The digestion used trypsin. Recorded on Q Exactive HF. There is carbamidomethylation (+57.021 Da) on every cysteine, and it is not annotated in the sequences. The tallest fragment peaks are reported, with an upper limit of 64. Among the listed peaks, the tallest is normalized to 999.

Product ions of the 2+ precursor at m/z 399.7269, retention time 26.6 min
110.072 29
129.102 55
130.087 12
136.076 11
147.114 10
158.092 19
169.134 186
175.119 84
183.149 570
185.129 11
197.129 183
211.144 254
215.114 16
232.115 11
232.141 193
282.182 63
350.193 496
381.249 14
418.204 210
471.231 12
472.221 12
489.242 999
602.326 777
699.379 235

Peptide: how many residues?
Residue count: 8.

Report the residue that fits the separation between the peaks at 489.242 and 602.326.
The interval measures 113.084 and matches leucine or isoleucine (L/I), residue mass 113.084.

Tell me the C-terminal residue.
R (arginine).

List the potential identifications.
VPLAGEGR
Reliability: 0.99

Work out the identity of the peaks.
175.119: y1
232.141: y2
418.204: y4
489.242: y5
602.326: y6
699.379: y7
350.193: y7^2+
197.129: b2
381.249: b4
158.092: y1-NH3
215.114: y2-NH3
471.231: y5-H2O
169.134: a2
183.149: PL-CO internal
185.129: LA internal
211.144: PL internal
282.182: PLA internal

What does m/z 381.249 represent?
The peak at m/z 381.249 comes from b4, that is, the first 4 residues (VPLA), charge 1+.

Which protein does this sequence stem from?
Large ribosomal subunit protein bL9m (MRPL9, Q9BYD2), residues 62 to 69.

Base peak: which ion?
m/z 489.242 is due to y5, that is, the last 5 residues (AGEGR), charge 1+.

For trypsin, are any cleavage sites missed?
None were missed.